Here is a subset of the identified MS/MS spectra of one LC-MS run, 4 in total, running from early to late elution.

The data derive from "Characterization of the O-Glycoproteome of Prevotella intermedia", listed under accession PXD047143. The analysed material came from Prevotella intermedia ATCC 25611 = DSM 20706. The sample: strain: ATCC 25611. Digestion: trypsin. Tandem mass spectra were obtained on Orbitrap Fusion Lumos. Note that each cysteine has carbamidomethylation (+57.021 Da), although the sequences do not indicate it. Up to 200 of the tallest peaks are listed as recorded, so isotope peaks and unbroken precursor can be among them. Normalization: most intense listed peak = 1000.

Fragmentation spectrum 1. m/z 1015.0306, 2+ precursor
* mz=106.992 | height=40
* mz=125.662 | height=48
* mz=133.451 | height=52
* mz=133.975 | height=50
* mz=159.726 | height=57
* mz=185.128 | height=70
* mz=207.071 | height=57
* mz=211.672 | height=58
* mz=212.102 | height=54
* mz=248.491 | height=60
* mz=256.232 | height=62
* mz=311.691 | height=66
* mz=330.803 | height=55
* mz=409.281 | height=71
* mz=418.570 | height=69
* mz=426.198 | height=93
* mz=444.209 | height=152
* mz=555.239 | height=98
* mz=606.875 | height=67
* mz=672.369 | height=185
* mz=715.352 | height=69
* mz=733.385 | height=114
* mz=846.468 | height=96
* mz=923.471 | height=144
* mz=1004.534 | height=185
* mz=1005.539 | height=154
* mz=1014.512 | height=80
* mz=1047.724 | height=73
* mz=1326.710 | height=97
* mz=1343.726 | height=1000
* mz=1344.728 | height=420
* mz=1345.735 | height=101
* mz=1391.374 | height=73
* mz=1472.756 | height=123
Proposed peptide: AISGDLEPNKGTITLGTGER
Assignment confidence: fairly confident
Precursor mass error: -1.0 ppm
Cleavages seen: 7 of 19
Measured neutral mass: 2028.047 Da
Labelled peaks:
b2	185.13
PN internal	212.10
b5-H2O	426.20
b5	444.21
y13(2+)	672.37
y7	733.39
y8	846.47
y10	1004.53
y10 iso1	1005.54
y13-NH3	1326.71
y13	1343.73
y13 iso1	1344.73
y13 iso2	1345.74
y14	1472.76

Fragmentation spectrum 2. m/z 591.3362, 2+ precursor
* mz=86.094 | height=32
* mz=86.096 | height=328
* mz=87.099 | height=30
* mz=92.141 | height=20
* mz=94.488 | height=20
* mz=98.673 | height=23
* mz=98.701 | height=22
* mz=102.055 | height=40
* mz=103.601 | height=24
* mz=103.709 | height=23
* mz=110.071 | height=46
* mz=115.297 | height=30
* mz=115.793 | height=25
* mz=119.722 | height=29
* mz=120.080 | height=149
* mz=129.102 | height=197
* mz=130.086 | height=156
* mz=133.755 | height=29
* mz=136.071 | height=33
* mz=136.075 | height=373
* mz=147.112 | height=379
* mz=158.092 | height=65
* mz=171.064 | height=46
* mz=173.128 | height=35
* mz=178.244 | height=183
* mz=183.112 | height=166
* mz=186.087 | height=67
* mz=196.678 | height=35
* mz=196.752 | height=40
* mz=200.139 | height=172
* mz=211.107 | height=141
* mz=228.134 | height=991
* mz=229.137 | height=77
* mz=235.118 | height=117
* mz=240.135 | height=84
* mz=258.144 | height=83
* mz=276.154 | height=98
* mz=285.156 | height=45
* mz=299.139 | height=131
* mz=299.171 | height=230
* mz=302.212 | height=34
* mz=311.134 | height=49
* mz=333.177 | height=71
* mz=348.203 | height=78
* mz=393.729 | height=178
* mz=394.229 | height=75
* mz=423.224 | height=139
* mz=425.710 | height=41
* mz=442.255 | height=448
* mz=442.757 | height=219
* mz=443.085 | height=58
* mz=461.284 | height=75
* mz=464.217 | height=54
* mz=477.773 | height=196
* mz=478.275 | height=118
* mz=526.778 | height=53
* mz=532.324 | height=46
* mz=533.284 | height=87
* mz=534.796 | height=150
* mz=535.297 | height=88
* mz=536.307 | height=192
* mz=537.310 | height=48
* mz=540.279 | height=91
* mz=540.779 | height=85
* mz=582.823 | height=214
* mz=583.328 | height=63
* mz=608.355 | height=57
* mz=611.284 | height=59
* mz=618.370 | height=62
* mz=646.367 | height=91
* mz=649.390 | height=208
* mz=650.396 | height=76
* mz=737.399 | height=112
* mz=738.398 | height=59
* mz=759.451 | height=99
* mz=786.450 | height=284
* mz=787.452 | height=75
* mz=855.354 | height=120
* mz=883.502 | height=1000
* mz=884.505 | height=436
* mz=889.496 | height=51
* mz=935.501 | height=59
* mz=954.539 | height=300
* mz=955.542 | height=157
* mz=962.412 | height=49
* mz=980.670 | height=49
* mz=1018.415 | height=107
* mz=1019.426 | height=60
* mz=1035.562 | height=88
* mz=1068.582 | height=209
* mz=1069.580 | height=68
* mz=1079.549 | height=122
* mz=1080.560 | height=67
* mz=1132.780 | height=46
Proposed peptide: LNAPHLLFEK
Assignment confidence: confident
Precursor mass error: -2.2 ppm
Cleavages seen: 9 of 9
Protein's organism: Prevotella intermedia
Measured neutral mass: 1180.658 Da
Labelled peaks:
imm(L/I)	86.10
imm(L/I) iso1	87.10
imm(E)	102.06
imm(H)	110.07
imm(F)	120.08
y1-H2O	129.10
y1-NH3	130.09
y1	147.11
NA-CO internal	158.09
NA internal	186.09
a2	200.14
b2-NH3	211.11
b2	228.13
b2 iso1	229.14
PH internal	235.12
y2-H2O	258.14
y2	276.15
b3	299.17
PHL internal	348.20
y6(2+)	393.73
y6(2+) iso1	394.23
y3	423.22
y7(2+)	442.26
y7(2+) iso1	442.76
PHLL internal	461.28
y8(2+)	477.77
y8(2+) iso1	478.28
b5	533.28
y9(2+)	534.80
y9(2+) iso1	535.30
y4	536.31
y4 iso1	537.31
parent-NH3(2+)	582.82
parent-NH3(2+) iso1	583.33
PHLLF internal	608.36
a6	618.37
b6	646.37
y5	649.39
y5 iso1	650.40
PHLLFE internal	737.40
PHLLFE internal iso1	738.40
b7	759.45
y6	786.45
y6 iso1	787.45
y7	883.50
y7 iso1	884.51
b8-NH3	889.50
y8	954.54
y8 iso1	955.54
b9	1035.56
y9	1068.58
y9 iso1	1069.58
Another precursor seems to contribute: YYEDFMADK, 2+, precursor 591.24. Ions: y3 333.18, y4 464.22, y5 611.28, y7 855.35, y8 1018.42

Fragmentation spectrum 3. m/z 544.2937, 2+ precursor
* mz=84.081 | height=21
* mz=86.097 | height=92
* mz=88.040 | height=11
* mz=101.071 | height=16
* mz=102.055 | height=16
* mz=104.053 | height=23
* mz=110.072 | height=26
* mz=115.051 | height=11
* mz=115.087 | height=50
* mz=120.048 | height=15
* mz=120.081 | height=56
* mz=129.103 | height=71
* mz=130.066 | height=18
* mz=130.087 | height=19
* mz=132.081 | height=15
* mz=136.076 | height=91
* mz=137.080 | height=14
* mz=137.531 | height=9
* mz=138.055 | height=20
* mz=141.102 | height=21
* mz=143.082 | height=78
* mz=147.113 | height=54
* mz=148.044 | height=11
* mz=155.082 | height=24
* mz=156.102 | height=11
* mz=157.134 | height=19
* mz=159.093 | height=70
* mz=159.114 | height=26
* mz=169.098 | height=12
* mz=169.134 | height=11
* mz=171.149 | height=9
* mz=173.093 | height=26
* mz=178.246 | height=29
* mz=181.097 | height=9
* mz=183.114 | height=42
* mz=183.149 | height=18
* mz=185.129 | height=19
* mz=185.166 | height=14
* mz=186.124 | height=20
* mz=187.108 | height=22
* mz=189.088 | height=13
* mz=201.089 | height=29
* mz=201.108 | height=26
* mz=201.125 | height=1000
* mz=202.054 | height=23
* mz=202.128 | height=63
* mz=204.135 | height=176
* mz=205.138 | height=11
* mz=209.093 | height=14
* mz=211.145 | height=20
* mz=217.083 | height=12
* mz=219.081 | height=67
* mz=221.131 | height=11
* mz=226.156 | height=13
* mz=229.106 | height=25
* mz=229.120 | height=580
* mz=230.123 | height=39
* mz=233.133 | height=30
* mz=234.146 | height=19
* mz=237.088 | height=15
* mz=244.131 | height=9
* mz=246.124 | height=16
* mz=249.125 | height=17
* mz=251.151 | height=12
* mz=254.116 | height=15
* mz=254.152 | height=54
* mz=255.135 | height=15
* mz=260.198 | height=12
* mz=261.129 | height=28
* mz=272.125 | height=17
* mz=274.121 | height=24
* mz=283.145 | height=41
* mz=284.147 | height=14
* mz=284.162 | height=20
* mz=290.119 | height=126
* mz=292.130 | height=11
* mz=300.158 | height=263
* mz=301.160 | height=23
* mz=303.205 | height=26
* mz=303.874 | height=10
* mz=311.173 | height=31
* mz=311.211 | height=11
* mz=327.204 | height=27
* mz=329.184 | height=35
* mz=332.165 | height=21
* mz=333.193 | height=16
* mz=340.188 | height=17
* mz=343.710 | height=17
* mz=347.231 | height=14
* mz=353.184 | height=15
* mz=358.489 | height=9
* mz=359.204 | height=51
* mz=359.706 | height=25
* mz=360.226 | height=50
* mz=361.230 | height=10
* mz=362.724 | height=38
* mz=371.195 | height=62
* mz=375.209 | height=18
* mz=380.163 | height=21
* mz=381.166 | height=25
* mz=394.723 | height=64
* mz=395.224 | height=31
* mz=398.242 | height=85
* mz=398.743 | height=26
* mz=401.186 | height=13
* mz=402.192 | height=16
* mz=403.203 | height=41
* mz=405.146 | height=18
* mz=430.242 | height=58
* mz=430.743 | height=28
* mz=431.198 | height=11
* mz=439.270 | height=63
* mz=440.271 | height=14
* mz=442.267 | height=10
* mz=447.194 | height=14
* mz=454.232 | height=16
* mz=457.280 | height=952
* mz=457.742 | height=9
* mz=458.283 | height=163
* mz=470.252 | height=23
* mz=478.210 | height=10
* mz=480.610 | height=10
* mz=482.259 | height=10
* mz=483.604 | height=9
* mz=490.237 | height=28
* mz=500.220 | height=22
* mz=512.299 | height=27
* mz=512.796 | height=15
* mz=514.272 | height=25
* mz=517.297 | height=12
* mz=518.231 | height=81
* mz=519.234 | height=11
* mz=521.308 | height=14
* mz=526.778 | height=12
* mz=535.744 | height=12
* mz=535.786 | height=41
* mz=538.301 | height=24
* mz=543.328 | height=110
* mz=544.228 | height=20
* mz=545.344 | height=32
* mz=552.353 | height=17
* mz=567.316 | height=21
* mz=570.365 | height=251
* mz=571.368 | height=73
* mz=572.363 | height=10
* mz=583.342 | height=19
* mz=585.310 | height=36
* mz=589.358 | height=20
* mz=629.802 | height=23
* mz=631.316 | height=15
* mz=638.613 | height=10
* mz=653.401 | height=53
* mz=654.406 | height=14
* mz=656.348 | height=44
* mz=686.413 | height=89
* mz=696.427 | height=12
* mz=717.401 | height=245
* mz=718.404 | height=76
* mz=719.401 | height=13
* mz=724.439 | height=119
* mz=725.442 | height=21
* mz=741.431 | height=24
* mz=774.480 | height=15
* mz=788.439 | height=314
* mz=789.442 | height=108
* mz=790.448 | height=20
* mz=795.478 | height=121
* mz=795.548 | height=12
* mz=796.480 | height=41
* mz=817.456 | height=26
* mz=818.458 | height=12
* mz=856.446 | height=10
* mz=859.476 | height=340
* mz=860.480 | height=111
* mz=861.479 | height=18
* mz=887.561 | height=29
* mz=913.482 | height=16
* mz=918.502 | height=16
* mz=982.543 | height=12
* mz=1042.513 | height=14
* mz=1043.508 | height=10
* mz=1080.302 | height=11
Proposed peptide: DLAAM(+15.99)IPGVGK
Assignment confidence: confident
Precursor mass error: -1.4 ppm
Cleavages seen: 9 of 10
Protein's organism: Prevotella intermedia
Measured neutral mass: 1086.573 Da
Labelled peaks:
imm(K-NH3)	84.08
imm(L/I)	86.10
a1	88.04
imm(M)	104.05
AA-CO internal	115.09
y1-H2O	129.10
y1-NH3	130.09
AA internal	143.08
y1	147.11
PG internal	155.08
LA-CO internal	157.13
IP-CO internal	183.15
LA internal	185.13
y2-H2O	186.12
y2-NH3	187.11
a2	201.13
a2 iso1	202.13
y2	204.14
y2 iso1	205.14
IP internal	211.15
AM(+15.99) internal	219.08
b2	229.12
b2 iso1	230.12
M(+15.99)I-CO internal	233.13
PGV internal	254.15
M(+15.99)I internal	261.13
AAM(+15.99) internal	290.12
b3	300.16
b3 iso1	301.16
y3	303.21
PGVG internal	311.17
y7-CH4SO(2+)	327.20
AM(+15.99)I internal	332.17
b4-H2O	353.18
y7(2+)	359.20
y7(2+) iso1	359.71
y4	360.23
y4 iso1	361.23
y8-CH4SO(2+)	362.72
b4	371.20
y8(2+)	394.72
y8(2+) iso1	395.22
y9-CH4SO(2+)	398.24
y9-CH4SO(2+) iso1	398.74
LAAM(+15.99) internal	403.20
y9(2+)	430.24
y9(2+) iso1	430.74
b5-CH4SO	454.23
y5	457.28
y5 iso1	458.28
a5	490.24
b5-H2O	500.22
parent-CH4SO(2+)	512.30
parent-CH4SO(2+) iso1	512.80
b5	518.23
b5 iso1	519.23
parent-NH3(2+)	535.79
b6-CH4SO	567.32
y6	570.37
y6 iso1	571.37
b6	631.32
y7-CH4SO	653.40
y7-CH4SO iso1	654.41
y7	717.40
y7 iso1	718.40
y8-CH4SO	724.44
y8-CH4SO iso1	725.44
y8	788.44
y8 iso1	789.44
y8 iso2	790.45
y9-CH4SO	795.48
y9-CH4SO iso1	796.48
y9	859.48
y9 iso1	860.48
y9 iso2	861.48

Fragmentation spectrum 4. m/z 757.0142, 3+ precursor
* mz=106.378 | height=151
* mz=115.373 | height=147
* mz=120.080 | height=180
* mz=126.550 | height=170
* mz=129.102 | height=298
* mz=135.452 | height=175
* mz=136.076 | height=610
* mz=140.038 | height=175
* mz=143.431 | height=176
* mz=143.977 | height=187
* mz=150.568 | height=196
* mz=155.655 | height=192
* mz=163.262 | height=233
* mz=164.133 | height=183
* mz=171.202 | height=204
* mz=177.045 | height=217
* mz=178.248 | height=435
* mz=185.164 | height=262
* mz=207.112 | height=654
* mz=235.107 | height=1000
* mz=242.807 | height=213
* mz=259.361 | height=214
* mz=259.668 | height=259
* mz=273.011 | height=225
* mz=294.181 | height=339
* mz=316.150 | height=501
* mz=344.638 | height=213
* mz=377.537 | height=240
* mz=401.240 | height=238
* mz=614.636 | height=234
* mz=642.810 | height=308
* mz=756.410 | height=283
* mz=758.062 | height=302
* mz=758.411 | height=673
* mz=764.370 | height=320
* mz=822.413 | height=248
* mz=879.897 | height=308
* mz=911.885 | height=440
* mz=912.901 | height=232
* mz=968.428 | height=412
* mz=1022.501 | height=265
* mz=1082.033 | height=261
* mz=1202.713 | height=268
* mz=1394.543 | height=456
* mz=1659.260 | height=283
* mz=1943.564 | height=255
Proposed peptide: YAVLSDILGDEDHLGDM(+15.99)DFK
Assignment confidence: fairly confident
Precursor mass error: -2.1 ppm
Cleavages seen: 5 of 19
Protein's organism: Prevotella intermedia
Measured neutral mass: 2268.021 Da
Labelled peaks:
imm(F)	120.08
y1-H2O	129.10
imm(Y)	136.08
a2	207.11
b2	235.11
y2	294.18
LSD internal	316.15
y16(2+)	911.89
y17(2+)	968.43
y12	1394.54